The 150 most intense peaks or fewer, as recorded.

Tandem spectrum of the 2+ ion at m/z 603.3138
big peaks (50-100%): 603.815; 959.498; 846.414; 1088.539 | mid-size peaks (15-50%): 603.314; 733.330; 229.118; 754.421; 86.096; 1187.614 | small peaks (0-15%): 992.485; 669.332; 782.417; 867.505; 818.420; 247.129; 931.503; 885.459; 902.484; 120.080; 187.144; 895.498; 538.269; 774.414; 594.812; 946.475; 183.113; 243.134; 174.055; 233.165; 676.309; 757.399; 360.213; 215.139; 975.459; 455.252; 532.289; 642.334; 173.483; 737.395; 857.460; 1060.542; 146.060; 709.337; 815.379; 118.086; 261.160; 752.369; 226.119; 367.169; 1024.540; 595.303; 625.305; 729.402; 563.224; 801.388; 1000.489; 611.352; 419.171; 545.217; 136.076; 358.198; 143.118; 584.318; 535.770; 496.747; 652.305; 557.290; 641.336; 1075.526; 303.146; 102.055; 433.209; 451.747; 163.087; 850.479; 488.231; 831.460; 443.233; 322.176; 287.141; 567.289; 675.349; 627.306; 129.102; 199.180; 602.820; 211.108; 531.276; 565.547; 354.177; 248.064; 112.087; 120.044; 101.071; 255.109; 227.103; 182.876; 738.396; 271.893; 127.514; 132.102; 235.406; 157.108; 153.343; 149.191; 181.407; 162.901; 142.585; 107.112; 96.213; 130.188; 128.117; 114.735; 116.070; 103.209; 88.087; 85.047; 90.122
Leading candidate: RM[Oxidation]DGSLGLIEV, very strong, 99%
Share of listed intensity explained: 55%
Protein match: Probable E3 ubiquitin-protein ligase HERC1 (HERC1, Q15751)
Position in protein: 3554-3564
Organism: Homo sapiens
Precursor neutral mass: 1204.613 Da
Peak assignments: Imm-L/I at 86.096 | Imm-E at 102.055 | Imm-R-NH3 at 112.087 | y1 at 118.086 | IE-CO internal at 215.139 | y2-H2O at 229.118 | IE internal at 243.134 | y2 at 247.129 | y3 at 360.213 | b7++ at 367.169 | b3 at 419.171 | b10-H2O++ at 535.770 | b5-H2O at 545.217 | b5 at 563.224 | p++ at 603.314 | b7-CH4SO at 669.332 | b6 at 676.309 | b7 at 733.330 | b8-CH4SO at 782.417 | a8 at 818.420 | b8 at 846.414 | b9-CH4SO at 895.498 | y9 at 902.484 | a9 at 931.503 | b9 at 959.498 | b10-CH4SO at 1024.540 | a10 at 1060.542 | b10 at 1088.539

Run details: The biological material was derived from Homo sapiens. Sample details: run type: fraction series; strain: SK-N-MC expressing HLA-A*02:01; material: cells; health: Ewing sarcoma; treatment: untreated; extract: HLA class I peptides (bb7.2 immunoprecipitation); fraction: 8. Prep note: protease digestion skipped. Spectrometer: Orbitrap Fusion.